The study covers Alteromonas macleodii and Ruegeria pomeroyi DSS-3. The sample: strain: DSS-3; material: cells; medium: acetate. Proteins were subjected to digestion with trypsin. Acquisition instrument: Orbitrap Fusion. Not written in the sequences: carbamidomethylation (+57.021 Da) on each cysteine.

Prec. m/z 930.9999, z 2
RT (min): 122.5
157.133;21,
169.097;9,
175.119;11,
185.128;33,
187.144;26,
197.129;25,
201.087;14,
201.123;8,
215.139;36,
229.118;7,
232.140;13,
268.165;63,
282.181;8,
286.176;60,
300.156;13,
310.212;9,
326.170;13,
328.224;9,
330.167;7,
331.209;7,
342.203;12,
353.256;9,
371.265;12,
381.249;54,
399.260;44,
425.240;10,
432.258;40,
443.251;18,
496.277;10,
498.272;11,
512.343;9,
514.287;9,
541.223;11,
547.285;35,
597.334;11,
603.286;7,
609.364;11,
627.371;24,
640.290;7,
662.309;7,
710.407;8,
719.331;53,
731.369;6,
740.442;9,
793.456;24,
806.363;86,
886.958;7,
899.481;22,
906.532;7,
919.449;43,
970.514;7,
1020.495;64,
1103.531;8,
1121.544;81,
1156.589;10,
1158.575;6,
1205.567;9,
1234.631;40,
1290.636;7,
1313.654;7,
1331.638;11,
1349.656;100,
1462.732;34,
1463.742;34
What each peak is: y1 (175.119), y2 (232.140), y3 (331.209), y4 (432.258), y5 (547.285), y6 (662.309), y7 (719.331), y8 (806.363), y9 (919.449), y10 (1020.495), y11 (1121.544), y12 (1234.631), y13 (1349.656), y14 (1462.732), b2 (185.128), b3 (286.176), b4 (399.260), b5 (512.343), b6 (627.371), y11-H2O (1103.531), y13-H2O (1331.638), b3-H2O (268.165), b4-H2O (381.249), b6-H2O (609.364), a2 (157.133), a4 (371.265), internal IT-CO (187.144), internal IT-H2O (197.129), internal LS (201.123), internal IT (215.139), internal ID (229.118), internal ITL-H2O (310.212), internal ITL (328.224), internal DLT (330.167), internal LID (342.203), internal TLID (443.251), y14 isotope (1463.742)
Possible peptides:
1. AITLIDLTTLSGDDTVGR (99%)
Monoisotopic mass: 1859.9840 Da
Precursor error: +0.7 ppm
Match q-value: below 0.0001
Protein match: Deoxyribose-phosphate aldolase (deoC, Q5LN45)
Location: 65-82
Taxon: Ruegeria pomeroyi
Observed mass: 1859.985 Da
Stretches of unproven order: A1-I2